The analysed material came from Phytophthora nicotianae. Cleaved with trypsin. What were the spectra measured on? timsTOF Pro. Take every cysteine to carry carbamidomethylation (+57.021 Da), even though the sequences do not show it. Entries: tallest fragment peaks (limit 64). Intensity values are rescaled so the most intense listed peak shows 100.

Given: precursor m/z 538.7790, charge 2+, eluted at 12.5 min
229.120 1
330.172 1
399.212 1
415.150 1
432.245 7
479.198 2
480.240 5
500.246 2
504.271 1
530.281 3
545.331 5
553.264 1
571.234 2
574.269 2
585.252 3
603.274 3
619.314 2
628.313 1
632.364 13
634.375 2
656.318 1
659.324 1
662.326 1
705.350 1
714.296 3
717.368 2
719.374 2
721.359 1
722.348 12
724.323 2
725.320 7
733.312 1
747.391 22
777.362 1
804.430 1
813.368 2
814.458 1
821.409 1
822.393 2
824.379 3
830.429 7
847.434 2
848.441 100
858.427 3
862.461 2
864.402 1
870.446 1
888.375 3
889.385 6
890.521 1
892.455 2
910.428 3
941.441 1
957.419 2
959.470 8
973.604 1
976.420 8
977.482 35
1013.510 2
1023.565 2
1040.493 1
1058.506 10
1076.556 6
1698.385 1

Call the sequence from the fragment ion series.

The neutral mass is 1075.543 Da for the 2+ precursor at m/z 538.7790.

y series, C-terminal residue first, counted from water plus a proton (19.018):
y 432.245: +413.227 = unidentified residues
y 545.331: +113.086 = L/I
y 632.364: +87.033 = S
y 747.391: +115.027 = D
y 848.441: +101.050 = T
y 977.482: +129.041 = E
The whole peptide (MH+) lies 99.07 above the last y ion, matching V

Partial sequence: VETDSL{413.227}. L = Leu or Ile.

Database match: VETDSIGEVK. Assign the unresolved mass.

GEVK weighs 413.227, for the gap of 413.227.
Its calculated mass is 1075.540 Da, and the precursor gives 1075.543.

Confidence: 0.99
Fragment matches:
229.12,b2
432.25,y4
480.24,y9-H2O^2+
545.33,y5
632.36,y6
747.39,y7
813.37,b8-H2O
830.43,y8-H2O
848.44,y8
959.47,y9-H2O
977.48,y9
1076.56,parent